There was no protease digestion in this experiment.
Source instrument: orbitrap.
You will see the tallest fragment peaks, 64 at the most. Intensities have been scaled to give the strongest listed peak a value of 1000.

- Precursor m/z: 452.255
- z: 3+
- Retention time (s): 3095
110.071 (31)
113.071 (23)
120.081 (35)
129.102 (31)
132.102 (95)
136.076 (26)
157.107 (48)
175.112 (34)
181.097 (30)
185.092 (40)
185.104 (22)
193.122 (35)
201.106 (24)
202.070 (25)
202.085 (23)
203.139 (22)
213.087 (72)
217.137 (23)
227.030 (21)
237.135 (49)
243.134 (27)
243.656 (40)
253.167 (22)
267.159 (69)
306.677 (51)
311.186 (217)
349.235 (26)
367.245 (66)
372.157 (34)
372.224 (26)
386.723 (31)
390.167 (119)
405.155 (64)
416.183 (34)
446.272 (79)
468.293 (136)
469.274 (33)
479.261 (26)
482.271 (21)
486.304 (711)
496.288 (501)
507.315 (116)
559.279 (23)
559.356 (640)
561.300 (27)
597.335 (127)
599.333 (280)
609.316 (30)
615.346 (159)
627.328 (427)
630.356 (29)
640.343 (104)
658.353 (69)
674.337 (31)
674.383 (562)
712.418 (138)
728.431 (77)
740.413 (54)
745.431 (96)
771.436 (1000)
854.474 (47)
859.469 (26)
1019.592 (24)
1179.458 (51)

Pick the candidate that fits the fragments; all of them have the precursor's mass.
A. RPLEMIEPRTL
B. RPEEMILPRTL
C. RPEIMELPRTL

RPLEMIEPRTL, choice A.

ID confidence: 99%
Ion assignments: 132.10 is y1, 237.14 is b2-NH3, 243.66 is y4++, 349.24 is b3-H2O, 367.25 is b3, 372.22 is y3-NH3, 468.29 is y4-H2O, 469.27 is y4-NH3, 479.26 is b4-NH3, 486.30 is y4, 496.29 is b4, 597.34 is y5-H2O, 599.33 is a5, 609.32 is b5-H2O, 615.35 is y5, 627.33 is b5, 712.42 is a6, 728.43 is y6, 740.41 is b6, 859.47 is y7